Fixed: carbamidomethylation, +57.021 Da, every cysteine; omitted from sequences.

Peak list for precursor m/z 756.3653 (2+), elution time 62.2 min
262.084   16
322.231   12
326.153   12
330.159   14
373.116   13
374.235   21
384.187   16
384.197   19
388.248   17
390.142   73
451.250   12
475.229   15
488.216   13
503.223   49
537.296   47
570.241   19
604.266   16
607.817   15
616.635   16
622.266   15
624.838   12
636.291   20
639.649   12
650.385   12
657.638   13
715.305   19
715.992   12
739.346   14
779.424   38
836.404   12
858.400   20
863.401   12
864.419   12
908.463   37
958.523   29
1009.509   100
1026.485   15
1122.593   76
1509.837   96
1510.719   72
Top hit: M[+15.9949]NQLTEELYNLK (confidence 0.99)
PTMs: oxidation on M1
Error: -11.7 ppm
Explained intensity: 50%
Bond coverage: 8 of 11
Neutral mass: 1510.716 Da
Peak annotations: y8 1009.509, y9 1122.593, b3 390.142, b4 503.223, y4 537.296, y6 779.424, y7 908.463, y3 374.235, b6-H2O 715.305, b2 262.084, b5 604.266, a4 475.229, b3-NH3 373.116, y5 650.385

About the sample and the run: The sample comes from Bos taurus. Enzyme used for proteolysis: trypsin. For these measurements the instrument was timsTOF.